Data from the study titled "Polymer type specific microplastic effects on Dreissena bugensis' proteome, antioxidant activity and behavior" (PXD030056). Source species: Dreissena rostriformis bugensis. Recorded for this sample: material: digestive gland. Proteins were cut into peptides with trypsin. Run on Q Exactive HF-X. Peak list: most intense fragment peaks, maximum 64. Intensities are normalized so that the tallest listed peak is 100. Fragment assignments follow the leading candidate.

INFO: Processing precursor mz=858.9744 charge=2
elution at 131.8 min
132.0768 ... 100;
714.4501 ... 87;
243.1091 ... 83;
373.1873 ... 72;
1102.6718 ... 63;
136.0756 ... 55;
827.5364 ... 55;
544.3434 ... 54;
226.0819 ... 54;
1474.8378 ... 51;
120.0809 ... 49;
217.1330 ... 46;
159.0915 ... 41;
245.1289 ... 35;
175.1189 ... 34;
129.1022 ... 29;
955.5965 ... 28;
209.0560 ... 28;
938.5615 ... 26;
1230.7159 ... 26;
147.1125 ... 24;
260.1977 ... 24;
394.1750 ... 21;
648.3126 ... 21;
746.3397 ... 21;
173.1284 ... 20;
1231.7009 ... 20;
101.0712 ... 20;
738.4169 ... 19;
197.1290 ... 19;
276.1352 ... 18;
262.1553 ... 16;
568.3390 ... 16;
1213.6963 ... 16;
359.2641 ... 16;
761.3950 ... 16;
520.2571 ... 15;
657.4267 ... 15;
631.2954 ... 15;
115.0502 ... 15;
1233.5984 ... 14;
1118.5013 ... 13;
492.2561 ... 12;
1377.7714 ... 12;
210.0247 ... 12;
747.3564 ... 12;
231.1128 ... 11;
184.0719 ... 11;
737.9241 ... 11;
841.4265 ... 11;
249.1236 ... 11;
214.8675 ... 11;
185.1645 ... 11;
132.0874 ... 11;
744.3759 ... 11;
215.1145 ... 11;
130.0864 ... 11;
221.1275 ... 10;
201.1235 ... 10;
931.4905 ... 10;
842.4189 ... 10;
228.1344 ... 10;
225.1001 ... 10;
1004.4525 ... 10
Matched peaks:
- 147.1125: y1 +K
- 260.1977: y2 +I
- 359.2641: y3 +V
- 544.3434: y5 +GQ
- 657.4267: y6 +I
- 714.4501: y7 +G
- 827.5364: y8 +L
- 955.5965: y9 +Q
- 1102.6718: y10 +F
- 1230.7159: y11 +Q
- 1377.7714: y12 +F
- 1474.8378: y13 +P
- 737.9241: y13²⁺
- 243.1091: b2 +NQ
- 129.1022: y1-H2O
- 130.0864: y1-NH3
- 938.5615: y9-NH3
- 1213.6963: y11-NH3
- 225.1001: b2-H2O
- 226.0819: b2-NH3
- 215.1145: a2
- 217.1330: internal PF-CO
- 228.1344: internal QV
- 245.1289: internal PF
- 276.1352: internal FQ
- 373.1873: internal QPF
- 520.2571: internal PFQF
- 648.3126: internal PFQFQ
- 761.3950: internal PFQFQL
- 101.0712: immonium Q
- 120.0809: immonium F
Candidate: NQPFQFQLGIGQVIK 0.99
Calculated mass: 1715.9359 Da
Precursor mass error: -1.0 ppm
Bond coverage: 12 of 14
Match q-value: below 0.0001
Protein match: peptidylprolyl isomerase (DPMN_182444, A0A9D4DE77)
Observed mass: 1715.934 Da
Order taken from the database: N1-Q2, G11-Q12